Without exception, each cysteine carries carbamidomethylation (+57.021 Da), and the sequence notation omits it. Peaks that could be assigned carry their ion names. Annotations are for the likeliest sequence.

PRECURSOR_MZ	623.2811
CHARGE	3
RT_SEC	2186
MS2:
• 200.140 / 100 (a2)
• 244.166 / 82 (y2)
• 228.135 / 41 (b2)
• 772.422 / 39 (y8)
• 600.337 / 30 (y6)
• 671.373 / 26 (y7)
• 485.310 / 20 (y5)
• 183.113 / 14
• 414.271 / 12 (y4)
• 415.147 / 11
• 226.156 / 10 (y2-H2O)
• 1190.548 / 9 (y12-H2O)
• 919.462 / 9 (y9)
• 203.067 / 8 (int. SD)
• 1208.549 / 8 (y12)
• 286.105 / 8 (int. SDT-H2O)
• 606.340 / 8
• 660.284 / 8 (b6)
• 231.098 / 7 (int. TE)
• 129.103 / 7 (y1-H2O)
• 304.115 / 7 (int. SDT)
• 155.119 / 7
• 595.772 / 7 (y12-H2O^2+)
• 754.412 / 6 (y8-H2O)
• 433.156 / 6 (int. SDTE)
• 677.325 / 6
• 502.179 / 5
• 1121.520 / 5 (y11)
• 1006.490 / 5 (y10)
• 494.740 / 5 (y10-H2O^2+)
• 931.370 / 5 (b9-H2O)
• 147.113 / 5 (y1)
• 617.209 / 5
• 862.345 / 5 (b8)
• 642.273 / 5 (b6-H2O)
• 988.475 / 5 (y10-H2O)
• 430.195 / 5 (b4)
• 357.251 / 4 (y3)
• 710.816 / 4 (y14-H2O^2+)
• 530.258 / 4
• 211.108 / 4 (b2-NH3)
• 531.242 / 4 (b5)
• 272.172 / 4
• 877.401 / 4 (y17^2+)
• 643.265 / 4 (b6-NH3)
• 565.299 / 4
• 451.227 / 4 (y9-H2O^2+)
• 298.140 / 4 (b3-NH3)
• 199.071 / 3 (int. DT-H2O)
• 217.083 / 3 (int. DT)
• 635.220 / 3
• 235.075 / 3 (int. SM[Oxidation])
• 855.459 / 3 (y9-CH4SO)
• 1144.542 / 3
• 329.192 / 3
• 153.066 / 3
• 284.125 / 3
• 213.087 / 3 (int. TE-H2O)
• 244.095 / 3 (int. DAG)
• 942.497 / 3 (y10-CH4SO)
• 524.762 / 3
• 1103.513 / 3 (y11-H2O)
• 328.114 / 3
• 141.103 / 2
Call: NLSDTESDSM[Oxidation]TADAGLPK - 99%
Formula: C74H122N20O34S; Mass error: +3.3 ppm; Cleavages seen: 16 of 17; Protein: Uncharacterized protein C19orf44 (C19orf44, Q9H6X5); Residues whose order the peaks leave open: S3-D4

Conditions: The sample was obtained from Homo sapiens. The protein sample was treated with trypsin for digestion. The fragments were produced by HCD.